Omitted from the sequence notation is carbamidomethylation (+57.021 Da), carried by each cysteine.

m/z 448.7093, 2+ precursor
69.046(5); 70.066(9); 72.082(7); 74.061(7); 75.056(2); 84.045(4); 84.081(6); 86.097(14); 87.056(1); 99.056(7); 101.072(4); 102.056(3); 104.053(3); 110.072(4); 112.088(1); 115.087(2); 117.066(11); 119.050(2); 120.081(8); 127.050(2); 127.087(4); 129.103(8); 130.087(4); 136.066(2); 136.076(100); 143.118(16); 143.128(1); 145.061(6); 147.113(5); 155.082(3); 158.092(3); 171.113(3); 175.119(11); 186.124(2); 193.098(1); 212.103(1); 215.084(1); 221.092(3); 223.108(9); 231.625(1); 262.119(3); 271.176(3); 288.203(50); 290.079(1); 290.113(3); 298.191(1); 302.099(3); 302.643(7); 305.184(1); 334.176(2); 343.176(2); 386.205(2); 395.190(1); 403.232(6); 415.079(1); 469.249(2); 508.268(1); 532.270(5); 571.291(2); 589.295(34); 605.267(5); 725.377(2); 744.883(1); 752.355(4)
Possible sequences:
#1 GSYGEDLR: very high, 99%
Molecular formula: C37H57N11O15 | Theoretical neutral mass: 895.4036 Da | Share of listed intensity explained: 63% | Backbone bonds with an ion: 6 of 7 | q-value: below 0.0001 | Species: Echinococcus multilocularis
Fragment assignments: 84.045 (immonium E-H2O) | 86.097 (immonium L/I) | 102.056 (immonium E) | 112.088 (immonium R-NH3) | 117.066 (a2) | 127.050 (b2-H2O) | 136.076 (immonium Y) | 145.061 (b2) | 158.092 (y1-NH3) | 175.119 (y1) | 193.098 (int YG-CO) | 221.092 (int YG) | 271.176 (y2-NH3) | 288.203 (y2) | 290.113 (b3-H2O) | 302.099 (int GED) | 386.205 (y3-NH3) | 403.232 (y3) | 532.270 (y4) | 589.295 (y5) | 752.355 (y6)

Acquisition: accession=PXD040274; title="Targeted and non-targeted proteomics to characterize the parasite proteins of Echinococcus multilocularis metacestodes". Species: Echinococcus multilocularis. Recorded for this sample: material: metacestode vesicle tissue; method: nanoLC C18, Q Exactive, data-dependent label-free. Proteins were proteolysed with trypsin. Fragmentation was carried out by HCD.